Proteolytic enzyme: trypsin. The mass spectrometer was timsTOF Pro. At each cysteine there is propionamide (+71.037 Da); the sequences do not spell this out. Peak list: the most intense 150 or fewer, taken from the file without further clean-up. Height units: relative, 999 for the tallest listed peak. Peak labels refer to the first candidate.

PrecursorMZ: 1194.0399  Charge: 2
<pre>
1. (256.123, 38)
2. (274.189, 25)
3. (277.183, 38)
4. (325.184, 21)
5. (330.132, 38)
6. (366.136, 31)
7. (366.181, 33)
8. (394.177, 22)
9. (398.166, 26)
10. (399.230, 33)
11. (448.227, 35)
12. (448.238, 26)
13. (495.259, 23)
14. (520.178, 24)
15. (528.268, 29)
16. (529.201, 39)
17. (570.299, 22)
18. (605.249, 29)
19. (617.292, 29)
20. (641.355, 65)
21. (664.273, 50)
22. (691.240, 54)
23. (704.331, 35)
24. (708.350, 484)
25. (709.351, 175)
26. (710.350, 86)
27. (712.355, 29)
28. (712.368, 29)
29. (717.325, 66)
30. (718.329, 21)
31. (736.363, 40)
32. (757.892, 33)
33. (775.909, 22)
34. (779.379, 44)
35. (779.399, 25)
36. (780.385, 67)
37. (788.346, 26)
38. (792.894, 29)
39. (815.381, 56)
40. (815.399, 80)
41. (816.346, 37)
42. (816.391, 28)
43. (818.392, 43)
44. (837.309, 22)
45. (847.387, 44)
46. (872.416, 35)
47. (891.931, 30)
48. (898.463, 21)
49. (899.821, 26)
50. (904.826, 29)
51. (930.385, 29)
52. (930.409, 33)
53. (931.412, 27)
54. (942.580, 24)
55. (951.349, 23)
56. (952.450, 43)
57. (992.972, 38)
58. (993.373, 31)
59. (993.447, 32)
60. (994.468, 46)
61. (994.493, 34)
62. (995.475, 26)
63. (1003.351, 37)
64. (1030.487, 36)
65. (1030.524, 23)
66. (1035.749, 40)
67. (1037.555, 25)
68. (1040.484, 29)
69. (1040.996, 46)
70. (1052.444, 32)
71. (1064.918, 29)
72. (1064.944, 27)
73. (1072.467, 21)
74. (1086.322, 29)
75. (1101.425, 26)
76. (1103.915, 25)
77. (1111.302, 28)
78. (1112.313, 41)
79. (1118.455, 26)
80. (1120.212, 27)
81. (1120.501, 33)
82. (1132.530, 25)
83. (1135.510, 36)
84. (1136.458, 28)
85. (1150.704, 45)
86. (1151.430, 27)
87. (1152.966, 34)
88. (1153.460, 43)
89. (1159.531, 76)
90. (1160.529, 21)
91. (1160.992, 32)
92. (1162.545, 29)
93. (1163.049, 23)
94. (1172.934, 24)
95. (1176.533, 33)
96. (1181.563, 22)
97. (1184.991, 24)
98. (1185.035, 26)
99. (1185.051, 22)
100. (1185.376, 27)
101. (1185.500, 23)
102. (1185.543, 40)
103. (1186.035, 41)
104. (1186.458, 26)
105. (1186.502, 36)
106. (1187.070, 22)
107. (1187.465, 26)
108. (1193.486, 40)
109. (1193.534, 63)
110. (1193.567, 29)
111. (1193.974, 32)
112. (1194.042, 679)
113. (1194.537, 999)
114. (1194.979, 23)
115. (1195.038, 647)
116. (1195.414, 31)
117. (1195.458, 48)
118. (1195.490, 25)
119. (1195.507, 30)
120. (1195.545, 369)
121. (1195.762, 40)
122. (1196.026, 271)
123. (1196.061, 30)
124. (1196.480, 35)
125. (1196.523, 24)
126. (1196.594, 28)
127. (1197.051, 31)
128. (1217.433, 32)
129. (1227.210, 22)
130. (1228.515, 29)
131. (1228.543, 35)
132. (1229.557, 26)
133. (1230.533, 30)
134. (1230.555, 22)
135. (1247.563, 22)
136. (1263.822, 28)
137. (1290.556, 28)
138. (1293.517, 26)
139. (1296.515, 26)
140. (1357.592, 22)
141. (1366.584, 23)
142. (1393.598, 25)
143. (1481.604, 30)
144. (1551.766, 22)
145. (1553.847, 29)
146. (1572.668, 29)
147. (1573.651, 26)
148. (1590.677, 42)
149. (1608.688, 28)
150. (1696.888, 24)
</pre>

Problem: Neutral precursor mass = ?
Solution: The value is 2386.065 Da, the product of (m/z − 1.00728) and 2.

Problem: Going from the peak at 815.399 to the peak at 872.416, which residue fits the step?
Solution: A gap of 57.017 fits glycine (G), residue mass 57.021.

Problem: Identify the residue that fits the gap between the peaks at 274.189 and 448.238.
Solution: The peaks are 174.049 apart, matching cysteine (C) with propionamide with residue mass 174.046.

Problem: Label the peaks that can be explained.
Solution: precursor++ M+1 = 1194.537 | precursor++ = 1194.042 | precursor++ M+2 = 1195.038 | y5 = 708.350 | y5 M+1 = 709.351 | y5 M+2 = 710.350 | b7 = 815.399 | b11 = 1159.531 | b6 = 641.355 | y8 = 994.468 | y6 = 779.379 | b15-H2O = 1590.677 | b3 = 330.132 | b10 = 1030.487 | b8 = 872.416 | y10 = 1228.543 | y16++ = 930.409 | y20-H2O++ = 1120.501 | y14 = 1572.668 | b5 = 528.268 | b15 = 1608.688 | y3 = 448.238 | y8 M+1 = 995.475 | precursor-H2O++ = 1185.035 | y10 M+1 = 1229.557 | y2 = 274.189 | b13 = 1393.598 | y11 = 1357.592 | y10 M+2 = 1230.555 | b11 M+1 = 1160.529

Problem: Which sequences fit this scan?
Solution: EAEVVLCGGTESM[+15.9949]SQAPYCVR, probability 98%